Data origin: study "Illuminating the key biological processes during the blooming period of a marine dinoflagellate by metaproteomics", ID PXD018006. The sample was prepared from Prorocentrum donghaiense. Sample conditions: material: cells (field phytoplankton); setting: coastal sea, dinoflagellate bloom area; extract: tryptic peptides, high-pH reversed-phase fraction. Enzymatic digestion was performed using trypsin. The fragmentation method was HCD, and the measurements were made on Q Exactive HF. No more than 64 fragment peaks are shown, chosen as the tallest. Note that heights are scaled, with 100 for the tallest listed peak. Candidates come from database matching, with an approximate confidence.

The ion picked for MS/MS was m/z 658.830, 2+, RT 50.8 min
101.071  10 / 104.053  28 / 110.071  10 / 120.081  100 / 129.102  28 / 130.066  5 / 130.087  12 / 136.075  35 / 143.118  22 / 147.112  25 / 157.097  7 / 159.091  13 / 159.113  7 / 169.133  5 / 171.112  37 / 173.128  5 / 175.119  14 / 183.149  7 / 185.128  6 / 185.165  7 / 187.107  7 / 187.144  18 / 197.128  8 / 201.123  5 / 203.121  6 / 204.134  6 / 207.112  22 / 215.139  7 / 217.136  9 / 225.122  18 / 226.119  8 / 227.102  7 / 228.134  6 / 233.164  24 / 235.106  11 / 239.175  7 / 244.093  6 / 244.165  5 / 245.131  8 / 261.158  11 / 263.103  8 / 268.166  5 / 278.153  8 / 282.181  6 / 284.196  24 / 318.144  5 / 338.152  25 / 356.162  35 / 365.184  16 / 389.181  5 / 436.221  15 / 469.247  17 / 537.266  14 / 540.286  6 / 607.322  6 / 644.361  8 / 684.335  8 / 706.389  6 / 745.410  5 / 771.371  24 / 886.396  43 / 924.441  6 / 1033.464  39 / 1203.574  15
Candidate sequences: {"LGLFDSFTASMK": "firm, 99%"}
Modifications: none
Elemental formula: C60H93N13O18S
Calculated monoisotopic mass: 1315.6482 Da
Backbone bonds with an ion: 11 of 11
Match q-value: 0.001
Protein match: Mitochondrial 2-oxoglutarate/malate carrier protein (PCOR1329_LOCUS76855, A0ABN9XIA0)
Position in protein: 85-96
Stretches of unproven order: none
Assignments: 104.053 -> immonium M | 120.081 -> immonium F | 129.102 -> y1-H2O | 130.087 -> y1-NH3 | 143.118 -> a2 | 147.112 -> y1 | 171.112 -> b2 | 207.112 -> internal-SF-CO | 233.164 -> internal-LF-CO | 235.106 -> internal-SF | 261.158 -> internal-LF | 263.103 -> internal-FD | 278.153 -> y2 | 284.196 -> b3 | 365.184 -> y3 | 436.221 -> y4 | 537.266 -> y5 | 684.335 -> y6 | 771.371 -> y7 | 886.396 -> y8 | 1033.464 -> y9 | 1203.574 -> y11